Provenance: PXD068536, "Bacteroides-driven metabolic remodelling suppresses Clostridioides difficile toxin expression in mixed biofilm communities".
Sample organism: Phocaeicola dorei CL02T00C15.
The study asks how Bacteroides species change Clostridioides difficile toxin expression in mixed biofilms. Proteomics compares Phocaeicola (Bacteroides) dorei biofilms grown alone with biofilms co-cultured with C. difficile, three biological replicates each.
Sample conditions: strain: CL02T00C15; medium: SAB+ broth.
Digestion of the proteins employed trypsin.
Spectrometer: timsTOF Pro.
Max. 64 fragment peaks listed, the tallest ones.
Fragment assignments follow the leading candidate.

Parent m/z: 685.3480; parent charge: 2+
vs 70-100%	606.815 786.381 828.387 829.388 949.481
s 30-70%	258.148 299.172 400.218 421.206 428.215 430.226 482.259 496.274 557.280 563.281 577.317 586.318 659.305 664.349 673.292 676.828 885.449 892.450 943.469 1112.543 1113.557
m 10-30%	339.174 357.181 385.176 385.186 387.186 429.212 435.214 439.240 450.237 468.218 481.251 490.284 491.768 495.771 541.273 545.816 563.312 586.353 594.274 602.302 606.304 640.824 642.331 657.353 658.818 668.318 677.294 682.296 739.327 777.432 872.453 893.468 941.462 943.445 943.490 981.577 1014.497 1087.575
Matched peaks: 490.284: y4, 577.317: y5 +S, 664.349: y6 +S, 777.432: y7 +I, 892.450: y8 +D, 949.481: y9 +G, 1112.543: y10 +Y, 606.304: y11^2+ +V, 421.206: b4, 676.828: p-NH3^2+
Likeliest peptide: SAVYGDISSTELK
Confidence: 50%
Alternative assignments: SAVYGDLSSTELK [50%]
Observed mass: 1368.681 Da